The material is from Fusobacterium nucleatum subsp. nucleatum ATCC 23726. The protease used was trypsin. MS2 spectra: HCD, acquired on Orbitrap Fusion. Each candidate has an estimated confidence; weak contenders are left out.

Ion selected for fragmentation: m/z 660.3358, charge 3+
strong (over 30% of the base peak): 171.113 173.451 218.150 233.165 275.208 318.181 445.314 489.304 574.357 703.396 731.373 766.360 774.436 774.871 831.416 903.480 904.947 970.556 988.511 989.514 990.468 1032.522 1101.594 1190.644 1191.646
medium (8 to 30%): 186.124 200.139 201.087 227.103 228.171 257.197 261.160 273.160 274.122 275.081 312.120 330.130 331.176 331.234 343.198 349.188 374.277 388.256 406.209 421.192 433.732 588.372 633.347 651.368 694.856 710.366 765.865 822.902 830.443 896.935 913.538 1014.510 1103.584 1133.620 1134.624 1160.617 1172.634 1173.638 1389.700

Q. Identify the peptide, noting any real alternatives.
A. GLFLC[Carbamidomethyl]NNKEEAEEAVKK 99%

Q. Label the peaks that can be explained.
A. y(2) (275.21), y(3) (374.28), y(4) (445.31), y(5) (574.36), y(6) (703.40), y(7) (774.44), y(8) (903.48), y(9) (1032.52), y(10) (1160.62), y(12)²⁺ (694.86), y(13)²⁺ (774.87), y(14)²⁺ (831.42), y(15)²⁺ (904.95), b(2) (171.11), b(3) (318.18), y(2)-H2O (257.20), y(6)-H2O²⁺ (343.20), y(9)-H2O (1014.51), y(13)-H2O²⁺ (765.87), y(13)-NH3²⁺ (766.36), y(14)-NH3²⁺ (822.90), internal EA (201.09), internal VK (228.17), internal LF-CO (233.17), internal LF (261.16), internal LC[Carbamidomethyl] (274.12), internal C[Carbamidomethyl]N (275.08), internal EEA-H2O (312.12), internal EEA (330.13), internal FLC[Carbamidomethyl] (421.19)
Probably co-isolated: KGYGPEVVTGIAK [z=2] - b(2) (186.12), y(2) (218.15), y(3) (331.23), b(3) (349.19), y(4) (388.26), b(4) (406.21), y(5) (489.30), y(6) (588.37), b(7) (731.37), b(8) (830.44), y(9) (913.54), y(10) (970.56), b(10) (988.51), b(11) (1101.59), y(11) (1133.62), b(12) (1172.63), y(12) (1190.64)